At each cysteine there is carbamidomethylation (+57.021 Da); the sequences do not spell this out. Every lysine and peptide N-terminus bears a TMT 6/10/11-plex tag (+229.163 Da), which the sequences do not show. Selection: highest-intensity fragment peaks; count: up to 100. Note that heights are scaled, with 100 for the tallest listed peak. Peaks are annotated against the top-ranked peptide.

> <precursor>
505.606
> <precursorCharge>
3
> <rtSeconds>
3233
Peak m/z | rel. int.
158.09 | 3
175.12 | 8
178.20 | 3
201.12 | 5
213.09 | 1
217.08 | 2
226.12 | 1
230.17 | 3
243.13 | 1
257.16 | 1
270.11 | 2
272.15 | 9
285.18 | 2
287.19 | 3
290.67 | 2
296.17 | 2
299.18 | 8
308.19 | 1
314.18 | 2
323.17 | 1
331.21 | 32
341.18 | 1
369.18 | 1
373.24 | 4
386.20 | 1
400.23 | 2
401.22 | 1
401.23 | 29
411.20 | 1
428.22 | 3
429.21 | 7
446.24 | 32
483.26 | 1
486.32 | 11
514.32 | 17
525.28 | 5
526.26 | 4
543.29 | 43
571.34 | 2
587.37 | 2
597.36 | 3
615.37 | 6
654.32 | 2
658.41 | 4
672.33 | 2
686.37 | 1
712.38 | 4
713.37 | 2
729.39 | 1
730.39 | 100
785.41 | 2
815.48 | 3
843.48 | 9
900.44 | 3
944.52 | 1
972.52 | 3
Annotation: y1 +R at 175.12; y3 +GV at 331.21; y4 +N[+0.9840] at 446.24; y5 +P at 543.29; y5(2+) at 272.15; y6 +E at 672.33; y7 +L at 785.41; y8 +D at 900.44; b1 +G at 287.19; b2 +N at 401.23; b3 +L at 514.32; b4 +T at 615.37; b5 +D at 730.39; b6 +L at 843.48; b7 +E at 972.52; y1-NH3 at 158.09; y2-NH3 at 257.16; y3-NH3 at 314.18; y4-H2O at 428.22; y4-NH3 at 429.21; y5-NH3 at 526.26; y6-H2O at 654.32; b4-H2O at 597.36; b5-H2O at 712.38; b5-NH3 at 713.37; a2 at 373.24; a3 at 486.32; a4 at 587.37; a6 at 815.48; a7 at 944.52; internal PN[+0.9840] at 213.09; internal TD at 217.08; internal LE at 243.13; internal PN[+0.9840]G at 270.11; internal PN[+0.9840]GV at 369.18; cleaved tag at 230.17
Hits:
1. GNLTDLEPN[+0.9840]GVR | 99%
PTMs: deamidation on N9
Elemental formula: C61[13C]4H108N17[15N]O23
Bonds covered: 10 of 11
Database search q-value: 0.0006
Observed mass: 1513.796 Da

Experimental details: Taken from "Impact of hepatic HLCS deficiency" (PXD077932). The origin of the sample is Mus musculus. Experimental condition: run type: fraction series; material: liver; genotype: Hlcs floxed; time: 24 h fasted; tmt mix: eGFP-injected control and iCre-injected Hlcs liver knockout; fraction: 24. Digested with trypsin. Setup: Orbitrap Fusion Lumos, HCD.